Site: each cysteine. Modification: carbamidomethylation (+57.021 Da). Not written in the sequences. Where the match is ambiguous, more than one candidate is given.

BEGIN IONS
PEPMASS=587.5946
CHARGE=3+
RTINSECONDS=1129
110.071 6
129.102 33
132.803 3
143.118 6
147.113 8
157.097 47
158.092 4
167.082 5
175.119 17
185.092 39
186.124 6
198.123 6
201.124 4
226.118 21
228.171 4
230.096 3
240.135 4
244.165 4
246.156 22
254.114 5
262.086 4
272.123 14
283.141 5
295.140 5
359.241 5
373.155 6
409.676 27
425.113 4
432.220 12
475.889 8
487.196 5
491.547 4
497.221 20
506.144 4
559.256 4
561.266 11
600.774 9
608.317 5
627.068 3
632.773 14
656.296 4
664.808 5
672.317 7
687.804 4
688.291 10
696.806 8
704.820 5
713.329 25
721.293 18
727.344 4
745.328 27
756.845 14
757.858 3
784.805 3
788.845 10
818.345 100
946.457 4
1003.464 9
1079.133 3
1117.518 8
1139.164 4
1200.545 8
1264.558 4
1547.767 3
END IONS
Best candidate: SPSPQM[Oxidation]NGKPCEGEAR (prob. 99%)
PTMs: oxidation on M6
Taxon: Homo sapiens
Precursor neutral mass: 1759.762 Da
Stretches of unproven order: S1-P2, G8-K9, G13-E14
Identified fragments: [(818.35, "y7"), (157.10, "a2"), (185.09, "b2"), (745.33, "y13 2+"), (409.68, "y7 2+"), (713.33, "y13-CH4SO 2+"), (246.16, "y2"), (226.12, "int(PQ)"), (497.22, "y13 3+"), (721.29, "y6"), (175.12, "y1"), (632.77, "y11 2+"), (756.85, "y14-CH4SO 2+"), (272.12, "b3"), (432.22, "y4"), (561.27, "y5"), (688.29, "y12-NH3 2+"), (788.85, "y14 2+"), (1003.46, "y9"), (600.77, "y11-CH4SO 2+"), (1200.55, "y11-CH4SO"), (696.81, "y12 2+"), (672.32, "int(PQM[Oxidation]NGK)"), (373.16, "int(PQM[Oxidation])"), (198.12, "int(PQ-CO)"), (186.12, "int(GK)"), (487.20, "int(PQM[Oxidation]N)"), (254.11, "b3-H2O"), (167.08, "b2-H2O"), (664.81, "y12-CH4SO 2+"), (559.26, "y10 2+"), (687.80, "y12-H2O 2+"), (262.09, "int(M[Oxidation]N)"), (158.09, "y1-NH3")]

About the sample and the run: Sample organism: Homo sapiens. Recorded for this sample: clinical group: histologically normal; time: adult; material: platelets; extract: SDS-PAGE gel protein fractionation; method: gel fractionation, LTQ Orbitrap Elite; fraction: 05. Frag. method: HCD.